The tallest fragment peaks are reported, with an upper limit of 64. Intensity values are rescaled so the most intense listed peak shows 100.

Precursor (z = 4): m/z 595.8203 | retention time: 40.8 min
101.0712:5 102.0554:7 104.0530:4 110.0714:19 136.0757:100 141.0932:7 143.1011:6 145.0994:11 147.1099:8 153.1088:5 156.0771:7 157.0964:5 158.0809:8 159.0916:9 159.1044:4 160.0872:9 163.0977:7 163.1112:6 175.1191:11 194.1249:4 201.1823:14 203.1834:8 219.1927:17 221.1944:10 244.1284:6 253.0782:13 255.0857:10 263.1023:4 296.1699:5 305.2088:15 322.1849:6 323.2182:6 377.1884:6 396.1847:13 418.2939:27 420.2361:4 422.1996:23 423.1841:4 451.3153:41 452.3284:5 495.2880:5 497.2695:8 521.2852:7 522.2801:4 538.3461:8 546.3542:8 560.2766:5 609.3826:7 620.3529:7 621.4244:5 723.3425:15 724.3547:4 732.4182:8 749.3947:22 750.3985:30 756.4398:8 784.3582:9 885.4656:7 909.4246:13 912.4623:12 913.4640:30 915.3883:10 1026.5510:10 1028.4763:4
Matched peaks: 451.32 [y1] | 621.42 [y3] | 418.29 [b1] | 546.35 [b2] | 732.42 [b4] | 101.07 [immonium Q] | 102.06 [immonium E] | 110.07 [immonium H]
Likeliest peptide: [iTRAQ8plex]-IQEGVFDVHN[Deamidated]EAN[Deamidated]GIK[iTRAQ8plex]
Est. probability: 0.30
Next best: [iTRAQ8plex]-IQEGVFDVHNEAN[Deamidated]GIK[iTRAQ8plex] picked at isotope +1, 0.10
Neutral mass: 2379.252 Da

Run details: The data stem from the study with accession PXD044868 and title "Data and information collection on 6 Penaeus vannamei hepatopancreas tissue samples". The sample originates from Penaeus vannamei. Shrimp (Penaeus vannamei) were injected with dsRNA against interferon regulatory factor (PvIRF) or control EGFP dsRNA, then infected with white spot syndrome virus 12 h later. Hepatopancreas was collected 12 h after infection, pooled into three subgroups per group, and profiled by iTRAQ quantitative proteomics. Sample conditions: material: hepatopancreas; treatment: white spot syndrome virus infection; time: 12 h post infection. The sample was digested using trypsin. Spectra from Q Exactive HF.